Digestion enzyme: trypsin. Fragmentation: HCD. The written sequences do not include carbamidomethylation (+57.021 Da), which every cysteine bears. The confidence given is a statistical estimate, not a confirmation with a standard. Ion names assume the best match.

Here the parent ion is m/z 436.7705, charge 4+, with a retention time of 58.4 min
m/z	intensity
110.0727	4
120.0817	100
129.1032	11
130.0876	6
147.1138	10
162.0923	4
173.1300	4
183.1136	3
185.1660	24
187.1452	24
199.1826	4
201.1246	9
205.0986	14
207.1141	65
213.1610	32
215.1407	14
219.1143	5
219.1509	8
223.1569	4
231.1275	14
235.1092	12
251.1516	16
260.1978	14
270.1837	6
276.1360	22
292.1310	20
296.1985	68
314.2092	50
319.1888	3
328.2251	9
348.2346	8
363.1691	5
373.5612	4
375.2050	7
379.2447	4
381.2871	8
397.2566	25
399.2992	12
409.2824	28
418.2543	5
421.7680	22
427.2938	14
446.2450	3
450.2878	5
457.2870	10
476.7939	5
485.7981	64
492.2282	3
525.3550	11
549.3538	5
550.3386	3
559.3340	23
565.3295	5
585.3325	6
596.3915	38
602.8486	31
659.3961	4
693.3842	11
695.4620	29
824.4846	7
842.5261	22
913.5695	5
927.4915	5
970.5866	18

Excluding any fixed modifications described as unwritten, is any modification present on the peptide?
None.

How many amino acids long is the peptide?
Its length is 16 residues.

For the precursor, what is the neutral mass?
With 1.00728 as the proton mass, (m/z − 1.00728) × 4 = 1743.053 Da.

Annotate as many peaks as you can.
m/z 110.0727: immonium H
m/z 120.0817: immonium F
m/z 129.1032: y1-H2O
m/z 130.0876: y1-NH3
m/z 147.1138: y1
m/z 173.1300: internal VT-CO
m/z 183.1136: internal VT-H2O
m/z 185.1660: a2
m/z 187.1452: internal TL-CO
m/z 201.1246: internal VT
m/z 205.0986: internal FG
m/z 207.1141: internal SF-CO
m/z 213.1610: b2
m/z 215.1407: internal TL
m/z 219.1143: internal AF
m/z 223.1569: internal HL-CO
m/z 235.1092: internal SF
m/z 251.1516: internal HL
m/z 260.1978: y2
m/z 276.1360: internal FGA
m/z 292.1310: internal SFG
m/z 296.1985: b3-H2O
m/z 314.2092: b3
m/z 328.2251: internal TLI
m/z 348.2346: y6^2+
m/z 363.1691: internal SFGA
m/z 375.2050: internal GAFV
m/z 379.2447: y3-H2O
m/z 397.2566: y3
m/z 399.2992: a4
m/z 409.2824: b4-H2O
m/z 421.7680: y7^2+
m/z 427.2938: b4
m/z 450.2878: internal AKHL
m/z 457.2870: y8^2+
m/z 485.7981: y9^2+
m/z 525.3550: y4
m/z 559.3340: y10^2+
m/z 596.3915: y5
m/z 602.8486: y11^2+
m/z 659.3961: y12^2+
m/z 695.4620: y6
m/z 842.5261: y7
m/z 913.5695: y8
m/z 970.5866: y9

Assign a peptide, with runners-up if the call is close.
IVTLISFGAFVAKHLK
Confidence in the match: secure